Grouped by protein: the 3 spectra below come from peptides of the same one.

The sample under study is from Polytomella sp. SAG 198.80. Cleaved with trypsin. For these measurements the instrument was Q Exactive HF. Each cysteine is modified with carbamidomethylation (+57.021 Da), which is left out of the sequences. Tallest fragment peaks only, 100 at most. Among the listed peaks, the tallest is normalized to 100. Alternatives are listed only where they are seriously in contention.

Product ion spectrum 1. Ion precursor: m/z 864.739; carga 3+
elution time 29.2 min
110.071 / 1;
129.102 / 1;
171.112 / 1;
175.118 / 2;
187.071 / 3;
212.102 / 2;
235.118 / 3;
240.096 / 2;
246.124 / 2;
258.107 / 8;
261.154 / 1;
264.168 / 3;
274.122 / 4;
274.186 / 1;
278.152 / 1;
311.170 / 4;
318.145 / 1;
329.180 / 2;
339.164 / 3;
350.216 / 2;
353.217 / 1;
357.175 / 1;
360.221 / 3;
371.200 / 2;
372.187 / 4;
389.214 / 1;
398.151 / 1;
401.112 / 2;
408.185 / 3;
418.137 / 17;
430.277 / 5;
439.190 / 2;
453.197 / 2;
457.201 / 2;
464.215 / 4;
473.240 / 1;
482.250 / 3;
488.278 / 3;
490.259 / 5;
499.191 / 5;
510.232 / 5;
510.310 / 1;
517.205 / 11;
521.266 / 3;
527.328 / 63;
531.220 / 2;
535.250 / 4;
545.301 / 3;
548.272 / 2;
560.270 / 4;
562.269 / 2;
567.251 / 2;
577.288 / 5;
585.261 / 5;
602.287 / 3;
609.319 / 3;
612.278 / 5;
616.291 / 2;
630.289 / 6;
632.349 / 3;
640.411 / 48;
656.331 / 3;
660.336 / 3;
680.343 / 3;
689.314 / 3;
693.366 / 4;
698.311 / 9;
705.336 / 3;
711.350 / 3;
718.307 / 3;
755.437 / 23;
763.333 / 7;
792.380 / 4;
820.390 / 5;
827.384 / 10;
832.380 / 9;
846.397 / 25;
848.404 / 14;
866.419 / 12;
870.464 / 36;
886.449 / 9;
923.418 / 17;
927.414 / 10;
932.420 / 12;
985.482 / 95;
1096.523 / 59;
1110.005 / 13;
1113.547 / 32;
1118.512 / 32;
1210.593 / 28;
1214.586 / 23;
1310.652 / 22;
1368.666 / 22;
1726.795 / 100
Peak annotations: 1726.80: y16 | 985.48: y9 | 527.33: y5 | 1096.52: y10-NH3 | 640.41: y6 | 870.46: y8 | 1113.55: y10 | 755.44: y7 | 1214.59: y11 | 1368.67: y13 | 848.40: b8-H2O | 1110.01: y20-NH3++ | 866.42: b8 | 517.21: b5 | 258.11: b3 | 630.29: b6 | 499.19: b5-H2O | 430.28: y4 | 612.28: b6-H2O | 274.12: int CL | 711.35: b7-H2O | 264.17: y5++ | 339.16: b4-H2O | 656.33: y12++ | 187.07: b2 | 235.12: int HP | 350.22: int LVH | 329.18: a4 | 175.12: y1 | 548.27: y10-H2O++ | 240.10: b3-H2O | 246.12: int CL-CO | 353.22: int PGVV | 274.19: y2 | 110.07: imm(H) | 171.11: int AV | 357.18: b4
Ranking:
* EGAVCLVHPTCGPTQDDDIPGVVR (confidence 0.99)

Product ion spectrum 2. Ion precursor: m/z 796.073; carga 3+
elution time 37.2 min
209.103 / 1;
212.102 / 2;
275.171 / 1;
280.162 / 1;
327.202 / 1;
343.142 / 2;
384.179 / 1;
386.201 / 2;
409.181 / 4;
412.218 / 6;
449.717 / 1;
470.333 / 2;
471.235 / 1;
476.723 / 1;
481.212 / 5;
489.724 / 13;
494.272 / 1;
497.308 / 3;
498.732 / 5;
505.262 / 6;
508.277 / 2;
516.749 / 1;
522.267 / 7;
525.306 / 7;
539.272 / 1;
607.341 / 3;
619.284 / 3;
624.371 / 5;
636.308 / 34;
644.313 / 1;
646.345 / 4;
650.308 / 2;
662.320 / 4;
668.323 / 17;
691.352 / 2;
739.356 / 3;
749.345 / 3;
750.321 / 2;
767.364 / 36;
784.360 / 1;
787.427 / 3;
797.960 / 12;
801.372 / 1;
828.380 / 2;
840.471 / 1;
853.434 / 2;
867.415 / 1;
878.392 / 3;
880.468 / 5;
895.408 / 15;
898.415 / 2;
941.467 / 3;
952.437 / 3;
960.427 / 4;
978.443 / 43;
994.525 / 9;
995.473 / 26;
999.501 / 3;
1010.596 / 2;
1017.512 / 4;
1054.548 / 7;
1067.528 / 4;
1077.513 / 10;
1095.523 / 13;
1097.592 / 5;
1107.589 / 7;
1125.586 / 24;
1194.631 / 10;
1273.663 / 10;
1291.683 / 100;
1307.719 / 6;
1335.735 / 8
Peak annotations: 1291.68: y11 | 978.44: b9-H2O | 636.31: b6 | 668.32: y5 | 895.41: b8 | 489.72: b9-H2O++ | 1095.52: b10 | 1194.63: y10 | 1273.66: y11-H2O | 1077.51: b10-H2O | 994.53: y8 | 525.31: int PSLNI | 1107.59: y9 | 522.27: b5 | 505.26: y4 | 412.22: int PSLN | 498.73: b9++ | 880.47: y7 | 624.37: int PSLNIV | 646.35: y11++ | 409.18: b4 | 1067.53: a10 | 749.35: b7-H2O | 941.47: b17++ | 878.39: b8-NH3 | 619.28: b6-NH3 | 650.31: y5-H2O | 750.32: b7-NH3 | 386.20: y3-H2O | 209.10: b2 | 384.18: b7++ | 867.42: a8 | 275.17: y2 | 494.27: a5 | 327.20: int NIV
Ranking:
* HAAELNMQTVPSLNIVYTEQK (confidence 0.99)

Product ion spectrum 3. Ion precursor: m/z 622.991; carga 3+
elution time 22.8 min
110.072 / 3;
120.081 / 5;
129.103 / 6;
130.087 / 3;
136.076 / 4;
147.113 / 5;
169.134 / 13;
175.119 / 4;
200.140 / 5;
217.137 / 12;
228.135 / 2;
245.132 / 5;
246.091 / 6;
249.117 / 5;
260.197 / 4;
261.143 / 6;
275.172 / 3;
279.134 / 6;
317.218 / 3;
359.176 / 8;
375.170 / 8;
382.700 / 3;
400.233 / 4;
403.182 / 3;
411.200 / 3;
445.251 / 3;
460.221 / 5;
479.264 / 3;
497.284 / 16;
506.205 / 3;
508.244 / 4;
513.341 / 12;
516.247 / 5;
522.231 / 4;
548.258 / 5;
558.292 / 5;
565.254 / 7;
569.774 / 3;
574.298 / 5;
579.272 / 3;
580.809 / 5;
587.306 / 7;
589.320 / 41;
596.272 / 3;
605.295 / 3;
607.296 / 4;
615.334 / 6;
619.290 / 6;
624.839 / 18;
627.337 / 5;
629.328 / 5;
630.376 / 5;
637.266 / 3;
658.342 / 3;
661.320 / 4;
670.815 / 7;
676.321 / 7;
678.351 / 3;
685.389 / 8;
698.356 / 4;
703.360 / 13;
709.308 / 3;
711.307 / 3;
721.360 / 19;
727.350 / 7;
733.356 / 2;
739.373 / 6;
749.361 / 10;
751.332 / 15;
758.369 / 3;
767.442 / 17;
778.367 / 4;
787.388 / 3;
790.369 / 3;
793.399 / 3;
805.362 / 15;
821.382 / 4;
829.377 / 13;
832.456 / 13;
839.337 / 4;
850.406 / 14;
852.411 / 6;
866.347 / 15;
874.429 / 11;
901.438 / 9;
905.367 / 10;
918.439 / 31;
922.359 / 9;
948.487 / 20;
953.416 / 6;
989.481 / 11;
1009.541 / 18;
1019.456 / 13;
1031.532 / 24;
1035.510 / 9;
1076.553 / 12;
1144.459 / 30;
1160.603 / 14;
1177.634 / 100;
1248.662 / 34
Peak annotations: 1177.63: y10 | 589.32: y10++ | 1248.66: y11 | 624.84: y11++ | 1009.54: y8 | 767.44: y6 | 1160.60: y10-NH3 | 217.14: a2 | 359.18: b3 | 375.17: int NLM(ox) | 676.32: int PANQHQ | 129.10: y1-H2O | 619.29: b5 | 852.41: b15-NH3++ | 147.11: y1 | 580.81: y10-NH3++ | 548.26: int PANQH | 630.38: y5 | 245.13: b2 | 698.36: y12++ | 260.20: y2 | 110.07: imm(H) | 787.39: b7 | 130.09: y1-NH3 | 411.20: int PANQ
Ranking:
* LMNLM(ox)APANQHQELIK (confidence 0.99)

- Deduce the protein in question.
  sulfate adenylyltransferase (PPAR00522_LOCUS951, A0A7S0UMV0, Polytomella parva).

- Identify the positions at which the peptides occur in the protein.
  LMNLMAPANQHQELIK (65-80), EGAVCLVHPTCGPTQDDDIPGVVR (262-285), HAAELNMQTVPSLNIVYTEQK (364-384).

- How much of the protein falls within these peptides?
  The protein has 437 residues and they cover 61 of them (14%).